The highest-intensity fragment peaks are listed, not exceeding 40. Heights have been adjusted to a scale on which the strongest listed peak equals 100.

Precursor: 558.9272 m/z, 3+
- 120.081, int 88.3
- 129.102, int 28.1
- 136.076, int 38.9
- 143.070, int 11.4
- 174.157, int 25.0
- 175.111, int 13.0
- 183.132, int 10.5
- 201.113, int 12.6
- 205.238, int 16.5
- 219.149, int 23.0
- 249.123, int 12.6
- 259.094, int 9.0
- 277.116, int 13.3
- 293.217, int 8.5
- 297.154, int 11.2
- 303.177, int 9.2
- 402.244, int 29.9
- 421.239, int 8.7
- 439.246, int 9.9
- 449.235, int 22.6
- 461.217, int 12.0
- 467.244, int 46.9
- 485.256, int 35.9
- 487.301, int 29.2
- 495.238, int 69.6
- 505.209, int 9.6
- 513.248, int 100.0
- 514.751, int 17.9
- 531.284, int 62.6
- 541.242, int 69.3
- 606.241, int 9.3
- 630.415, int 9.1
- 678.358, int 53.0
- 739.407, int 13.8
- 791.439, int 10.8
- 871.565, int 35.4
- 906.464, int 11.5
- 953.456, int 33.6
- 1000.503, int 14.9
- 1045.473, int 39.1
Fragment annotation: 303.177: y2 +QR, 402.244: y3 +V, 531.284: y4 +E, 678.358: y5 +F, 791.439: y6 +L, 906.464: y7 +D, 277.116: b2 +EF, 606.241: b5 +EEA, 249.123: a2, 120.081: immonium F, 136.076: immonium Y
What it could be:
#1 EFEEAYDLFEVQR | 99%
Formula: C76H107N17O26
Theoretical neutral mass: 1673.7573 Da
Precursor mass error: +1.5 ppm
Cleavages seen: 8 of 12
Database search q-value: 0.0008
Precursor neutral mass: 1673.760 Da

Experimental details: The peptides come from proteins digested with trypsin.